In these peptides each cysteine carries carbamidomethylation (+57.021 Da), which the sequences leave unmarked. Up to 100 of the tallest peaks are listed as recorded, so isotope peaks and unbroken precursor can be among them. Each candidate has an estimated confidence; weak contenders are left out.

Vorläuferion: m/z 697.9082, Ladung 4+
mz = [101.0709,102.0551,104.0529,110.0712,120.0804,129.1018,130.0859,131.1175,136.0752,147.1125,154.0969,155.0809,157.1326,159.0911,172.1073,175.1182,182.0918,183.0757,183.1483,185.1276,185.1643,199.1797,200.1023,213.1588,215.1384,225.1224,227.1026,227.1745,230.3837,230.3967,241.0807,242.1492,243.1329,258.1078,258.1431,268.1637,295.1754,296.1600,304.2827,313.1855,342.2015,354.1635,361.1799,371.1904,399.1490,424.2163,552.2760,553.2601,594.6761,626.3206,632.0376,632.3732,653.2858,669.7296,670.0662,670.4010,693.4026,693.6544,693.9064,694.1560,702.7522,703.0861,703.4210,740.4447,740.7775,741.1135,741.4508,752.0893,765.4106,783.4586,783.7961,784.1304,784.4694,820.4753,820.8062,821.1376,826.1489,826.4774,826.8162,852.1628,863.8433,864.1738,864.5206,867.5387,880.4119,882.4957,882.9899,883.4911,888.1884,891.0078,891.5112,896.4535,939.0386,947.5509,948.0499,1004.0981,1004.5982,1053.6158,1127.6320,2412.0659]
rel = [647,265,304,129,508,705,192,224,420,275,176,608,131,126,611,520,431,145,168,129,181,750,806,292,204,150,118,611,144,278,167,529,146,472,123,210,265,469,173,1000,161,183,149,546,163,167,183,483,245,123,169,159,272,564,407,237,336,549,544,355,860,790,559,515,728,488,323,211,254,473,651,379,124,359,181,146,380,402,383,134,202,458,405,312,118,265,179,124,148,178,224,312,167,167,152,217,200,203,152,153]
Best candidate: QALQEIVILPSLRPELFTGLRAPAR - very high
Chemical formula: C127H214N36O34
Theoretical neutral mass: 2787.6123 Da
Mass error: -3.1 ppm
Protein match: Spastin (SPAST, Q9UBP0)
Protein positions: 352-376
Species: Homo sapiens
Measured neutral mass: 2787.604 Da
Interpreted peaks: y1 (175.1182); y3++ (172.1073); y7 (740.4447); y16++ (891.0078); y17++ (947.5509); y17+++ (632.0376); y18++ (1004.0981); y18+++ (669.7296); y19+++ (702.7522); y21+++ (783.4586); y22+++ (826.1489); y23+++ (863.8433); b2 (200.1023); b3 (313.1855); y16-NH3++ (882.4957); y17-NH3++ (939.0386); b2-H2O (182.0918); b2-NH3 (183.0757); b3-H2O (295.1754); b3-NH3 (296.1600); b4-NH3 (424.2163); b5-H2O (552.2760); b5-NH3 (553.2601); b7-NH3 (765.4106); a1 (101.0709); precursor-H2O++++ (693.4026); precursor-NH3++++ (693.6544); internal-AL-CO (157.1326); internal-AL (185.1276); internal-IV-CO (185.1643); internal-IL-CO (199.1797); internal-IV (213.1588); internal-EI-CO (215.1384); internal-EI-H2O (225.1224); internal-PE (227.1026); internal-IL (227.1745); internal-LQ (242.1492); internal-EI (243.1329); internal-QE (258.1078); internal-EIV (342.2015); internal-LQE (371.1904); imm E (102.0551); imm F (120.0804); y17+++ M+1 (632.3732); y18+++ M+1 (670.0662); y18+++ M+2 (670.4010); precursor-NH3++++ M+1 (693.9064); precursor-NH3++++ M+2 (694.1560); y19+++ M+1 (703.0861); y19+++ M+2 (703.4210); y7 M+1 (741.4508); y21+++ M+1 (783.7961); y21+++ M+2 (784.1304); y21+++ M+3 (784.4694); y22+++ M+1 (826.4774); y22+++ M+2 (826.8162); y23+++ M+1 (864.1738); y16-NH3++ M+1 (882.9899); y16-NH3++ M+2 (883.4911); y16++ M+1 (891.5112); y17++ M+1 (948.0499); y18++ M+1 (1004.5982)

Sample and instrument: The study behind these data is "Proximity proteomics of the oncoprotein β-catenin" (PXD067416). This sample is of Homo sapiens origin. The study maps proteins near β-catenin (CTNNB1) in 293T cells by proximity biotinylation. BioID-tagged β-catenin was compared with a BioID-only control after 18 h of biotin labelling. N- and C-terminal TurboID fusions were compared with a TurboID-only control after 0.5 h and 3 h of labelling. Protein cleavage by trypsin. Acquisition details: instrument LTQ Orbitrap Velos, fragmentation HCD.